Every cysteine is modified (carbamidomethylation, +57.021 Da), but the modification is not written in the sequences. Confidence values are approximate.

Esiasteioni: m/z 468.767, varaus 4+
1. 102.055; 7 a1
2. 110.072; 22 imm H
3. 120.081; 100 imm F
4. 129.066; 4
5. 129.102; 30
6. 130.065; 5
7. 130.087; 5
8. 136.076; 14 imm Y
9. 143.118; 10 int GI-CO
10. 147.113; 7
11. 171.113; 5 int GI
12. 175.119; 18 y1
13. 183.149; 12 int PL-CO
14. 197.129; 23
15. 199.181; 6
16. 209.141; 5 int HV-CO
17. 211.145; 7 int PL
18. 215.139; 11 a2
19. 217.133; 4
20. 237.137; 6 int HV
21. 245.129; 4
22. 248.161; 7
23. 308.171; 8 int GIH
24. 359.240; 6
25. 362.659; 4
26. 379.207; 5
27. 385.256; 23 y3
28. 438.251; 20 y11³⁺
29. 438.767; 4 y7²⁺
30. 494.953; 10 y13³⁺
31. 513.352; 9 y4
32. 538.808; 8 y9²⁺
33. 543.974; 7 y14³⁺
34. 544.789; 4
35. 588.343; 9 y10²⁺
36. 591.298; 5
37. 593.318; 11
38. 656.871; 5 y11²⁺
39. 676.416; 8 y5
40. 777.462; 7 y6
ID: ELFGIHVAEVTYKPLR [confident, 99%]
Molecular formula: C88H138N22O23
Calculated mass: 1871.0305 Da
Bond coverage: 11 of 15
Protein: Cytosolic iron-sulfur assembly component 3 (CIAO3, Q9H6Q4)
Position in protein: 330-345
Protein's organism: Homo sapiens
Residues whose order the peaks leave open: E1-L2, G4-I5, A8-E9, P14-L15

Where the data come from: The sample was obtained from Homo sapiens. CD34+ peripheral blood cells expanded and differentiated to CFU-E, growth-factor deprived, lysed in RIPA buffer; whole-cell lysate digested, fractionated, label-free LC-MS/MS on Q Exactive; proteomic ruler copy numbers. Conditions of this sample: strain: primary erythroid progenitor (CFU-E) cells; material: whole cell lysate; clinical group: healthy donor; treatment: unstimulated, growth factor deprived; method: label-free LC-MS/MS, Q Exactive. The digestion used trypsin. Acquired with HCD fragmentation.